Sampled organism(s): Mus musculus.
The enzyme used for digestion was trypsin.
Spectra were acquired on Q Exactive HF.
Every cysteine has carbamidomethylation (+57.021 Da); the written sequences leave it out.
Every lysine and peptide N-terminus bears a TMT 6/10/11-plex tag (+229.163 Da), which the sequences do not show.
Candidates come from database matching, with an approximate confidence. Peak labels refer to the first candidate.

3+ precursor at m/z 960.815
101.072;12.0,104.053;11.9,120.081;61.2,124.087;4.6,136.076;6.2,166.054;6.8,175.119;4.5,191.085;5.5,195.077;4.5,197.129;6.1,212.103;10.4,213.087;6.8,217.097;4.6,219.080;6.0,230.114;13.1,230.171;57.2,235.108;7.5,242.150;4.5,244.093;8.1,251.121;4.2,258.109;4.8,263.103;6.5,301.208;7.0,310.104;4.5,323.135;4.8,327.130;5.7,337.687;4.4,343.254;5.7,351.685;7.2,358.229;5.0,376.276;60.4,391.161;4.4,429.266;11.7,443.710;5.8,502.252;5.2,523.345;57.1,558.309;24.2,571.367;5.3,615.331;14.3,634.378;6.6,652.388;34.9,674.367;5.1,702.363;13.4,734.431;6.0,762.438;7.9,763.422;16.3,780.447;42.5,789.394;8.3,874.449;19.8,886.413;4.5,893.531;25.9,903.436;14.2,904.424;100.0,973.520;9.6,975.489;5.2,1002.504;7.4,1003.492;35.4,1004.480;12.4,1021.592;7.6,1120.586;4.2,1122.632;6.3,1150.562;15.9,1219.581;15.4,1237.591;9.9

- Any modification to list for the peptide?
  Yes, specifically deamidation on N8.

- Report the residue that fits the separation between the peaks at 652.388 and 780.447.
  The spacing of 128.059 matches glutamine (Q), whose residue mass is 128.059.

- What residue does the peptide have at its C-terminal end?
  Lysine [K].

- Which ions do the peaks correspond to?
  101.072 imm(Q); 104.053 imm(M); 120.081 imm(F); 191.085 int(SM-CO); 212.103 int(QT-H2O); 217.097 int(FS-H2O); 219.080 int(SM); 230.114 int(QT); 230.171 intact tag; 235.108 int(FS); 242.150 int(QI); 244.093 int(DQ); 258.109 int(QE); 263.103 int(FD); 301.208 b1+; 358.229 b2+; 376.276 y1+; 391.161 int(FDQ); 429.266 b3+; 523.345 y2+; 558.309 b4+; 615.331 b5+; 634.378 y3-H2O+; 652.388 y3+; 674.367 a6+; 702.363 b6+; 762.438 y4-H2O+; 763.422 y4-NH3+; 780.447 y4+; 789.394 b7+; 886.413 b8-H2O+; 893.531 y5+; 904.424 b8+; 1003.492 b9+; 1021.592 y6+; 1122.632 y7+; 1150.562 b10+; 1219.581 b11-H2O+; 1237.591 b11+

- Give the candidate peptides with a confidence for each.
  AGAEGSSN[Deamidated]VFSMFDQTQIQEFK (prob. 0.98)